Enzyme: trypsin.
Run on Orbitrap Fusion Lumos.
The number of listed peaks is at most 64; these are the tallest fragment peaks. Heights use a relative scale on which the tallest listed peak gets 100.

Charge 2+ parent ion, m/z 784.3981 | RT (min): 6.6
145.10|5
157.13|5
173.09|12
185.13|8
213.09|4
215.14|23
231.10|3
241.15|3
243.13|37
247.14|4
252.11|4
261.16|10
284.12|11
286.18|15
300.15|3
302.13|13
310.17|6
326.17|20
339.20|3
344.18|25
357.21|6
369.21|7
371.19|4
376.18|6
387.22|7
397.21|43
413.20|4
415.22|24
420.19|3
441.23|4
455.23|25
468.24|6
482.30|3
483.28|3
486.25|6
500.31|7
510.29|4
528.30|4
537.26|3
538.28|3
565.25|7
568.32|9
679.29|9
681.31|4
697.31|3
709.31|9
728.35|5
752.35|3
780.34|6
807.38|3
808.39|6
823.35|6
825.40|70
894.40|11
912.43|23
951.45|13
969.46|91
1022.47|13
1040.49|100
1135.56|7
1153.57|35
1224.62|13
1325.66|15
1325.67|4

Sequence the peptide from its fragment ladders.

The precursor ion (m/z 784.3981, charge 2+) has a neutral mass of 1566.782 Da.

y series, C-terminal end first, starting from the mass of water plus a proton (19.018):
y2 261.16: +242.14 = maybe E + L/I, or K + N; order not shown
y4 455.23: +194.07 = maybe G + H; order not shown
y5 568.32: +113.09 = L/I
y6 728.35: +160.03 = C(+57.02)
y7 825.40: +97.05 = P
y8 912.43: +87.03 = S
y9 969.46: +57.03 = G
y10 1040.49: +71.03 = A
y11 1153.57: +113.08 = L/I
y12 1224.62: +71.05 = A
y13 1325.67: +101.05 = T
Step from the final y ion to the whole peptide (MH+): 242.12 = maybe E + L/I, or K + N, or N + Q; order not shown

Take a proton (1.007) as the start and read the b series from the N-terminus:
b2 243.13: +242.12 = maybe E + L/I, or K + N; order not shown
b3 344.18: +101.05 = T
b4 415.22: +71.04 = A
b5 528.30: +113.08 = L/I

Combined: [242.12 Da]TALAGSPC[Carbamidomethyl]L[194.07 Da][242.14 Da]. These steps give only the mass of each gap. Any L could be I.

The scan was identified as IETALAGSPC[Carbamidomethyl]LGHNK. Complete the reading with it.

IE weighs 242.127, for the gap of 242.12.
GH weighs 194.080, for the gap of 194.07.
NK weighs 242.138, for the gap of 242.14.
Peptide mass: 1566.782 Da (calculated).

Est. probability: 99%
Identified fragments:
y10+	1040.49
y9+	969.46
y7+	825.40
b4-H2O+	397.21
b2+	243.13
y11+	1153.57
b3+	344.18
y4+	455.23
b4+	415.22
a2+	215.14
y8+	912.43
b3-H2O+	326.17
internal TAL	286.18
y9-H2O+	951.45
internal ETA	302.13
y12+	1224.62
y10-H2O+	1022.47
internal TA	173.09
internal ETA-H2O	284.12
y2+	261.16
y5+	568.32
internal PC[Carbamidomethyl]LGHN	679.29
internal AL	185.13
internal PC[Carbamidomethyl]LGH	565.25
a4+	387.22
y11-H2O+	1135.56
a5+	500.31
internal TALA	357.21
y6+	728.35
internal AL-CO	157.13
internal TA-CO	145.10
b5+	528.30
internal ET-H2O	213.09
y13+	1325.67
internal HN	252.11
b5-H2O+	510.29
y7++	413.20
internal ET	231.10